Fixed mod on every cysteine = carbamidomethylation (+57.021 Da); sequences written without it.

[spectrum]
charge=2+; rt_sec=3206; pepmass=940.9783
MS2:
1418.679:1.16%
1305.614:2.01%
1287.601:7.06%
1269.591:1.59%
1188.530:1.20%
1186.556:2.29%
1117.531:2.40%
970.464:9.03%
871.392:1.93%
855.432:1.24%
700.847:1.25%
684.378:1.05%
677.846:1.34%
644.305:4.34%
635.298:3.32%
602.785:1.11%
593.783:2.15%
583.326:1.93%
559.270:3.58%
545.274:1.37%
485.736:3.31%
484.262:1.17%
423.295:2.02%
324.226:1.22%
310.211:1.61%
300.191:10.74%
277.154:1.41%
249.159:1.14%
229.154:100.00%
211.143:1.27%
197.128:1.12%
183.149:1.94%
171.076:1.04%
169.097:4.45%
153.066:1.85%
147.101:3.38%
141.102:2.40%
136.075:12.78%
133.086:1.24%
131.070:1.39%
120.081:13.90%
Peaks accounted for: [(229.154, "y2 +PL"), (300.191, "y3 +A"), (197.128, "b2 +VP"), (310.211, "b3 +I"), (423.295, "b4 +I"), (583.326, "b5 +C"), (684.378, "b6 +T"), (855.432, "b8 +GN"), (970.464, "b9 +D"), (1117.531, "b10 +F"), (1305.614, "b12 +ST"), (211.143, "y2-H2O"), (1186.556, "b11-H2O"), (1287.601, "b12-H2O"), (141.102, "int. AP-CO"), (169.097, "int. AP"), (249.159, "int. LY-CO"), (277.154, "int. LY"), (324.226, "int. PII"), (120.081, "imm F"), (136.075, "imm Y")]
Best match: VPIICTGNDFSTLYAPL
Match probability: 99%
PTMs: only the fixed ones | Calculated monoisotopic mass: 1879.9390 Da | Mass error: +1.6 ppm | Intensity explained: 82% | Cleavages seen: 11 of 16

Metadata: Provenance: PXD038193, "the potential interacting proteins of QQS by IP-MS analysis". The material is from Arabidopsis thaliana. Sample conditions: material: anthers; time: flower stage 12-15; genotype: QQS overexpression (35S:QQS-GFP); extract: anti-GFP immunoprecipitation. Protease used: trypsin. Setup: LTQ, HCD.